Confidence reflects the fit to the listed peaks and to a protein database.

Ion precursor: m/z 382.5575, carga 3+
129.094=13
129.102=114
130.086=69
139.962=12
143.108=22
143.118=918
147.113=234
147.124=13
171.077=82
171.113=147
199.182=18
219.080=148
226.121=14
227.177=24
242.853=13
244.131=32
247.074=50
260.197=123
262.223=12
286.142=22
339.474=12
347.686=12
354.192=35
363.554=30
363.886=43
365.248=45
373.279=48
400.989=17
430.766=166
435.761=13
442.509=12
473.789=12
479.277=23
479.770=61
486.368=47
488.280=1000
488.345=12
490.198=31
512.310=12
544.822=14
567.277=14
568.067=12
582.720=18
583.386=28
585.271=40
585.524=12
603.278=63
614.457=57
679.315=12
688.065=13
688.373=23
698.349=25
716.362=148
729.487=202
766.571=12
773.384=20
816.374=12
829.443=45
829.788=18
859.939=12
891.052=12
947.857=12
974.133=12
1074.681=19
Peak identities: y1+ 147.113 | y2+ 260.197 | y3+ 373.279 | y4+ 486.368 | y5+ 614.457 | y6+ 729.487 | y6++ 365.248 | y7++ 430.766 | y8++ 488.280 | y9++ 544.822 | b2+ 171.113 | b3+ 286.142 | b7+ 773.384 | y1-H2O+ 129.102 | y1-NH3+ 130.086 | y8-H2O++ 479.277 | y8-NH3++ 479.770 | a2+ 143.118 | internal LI-CO 199.182 | internal DM-CO 219.080 | internal LI 227.177 | internal DK 244.131 | internal DM 247.074 | internal DMDK 490.198
Peptide call: GLDMDKLIIK [0.99]
PTMs: none
Chemical formula: C51H92N12O15S
Theoretical neutral mass: 1144.6526 Da
Share of listed intensity explained: 79%
Bond coverage: 9 of 9
Measured neutral mass: 1144.651 Da
Order not shown by the fragments: none

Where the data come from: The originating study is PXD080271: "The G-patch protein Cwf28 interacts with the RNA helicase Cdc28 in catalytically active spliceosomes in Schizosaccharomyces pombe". Taxonomy: Schizosaccharomyces pombe. The sample: strain: h- cwf28-TAP::KanMX4; genotype: Cwf28 C-terminally TAP-tagged; material: tandem affinity purification eluate from cells; treatment: bait: Cwf28-TAP; medium: YE + 5S, 32 °C; extract: tandem affinity purification, tryptic digest. The digest was prepared with trypsin. MS/MS on LTQ Orbitrap Elite, fragmentation by HCD.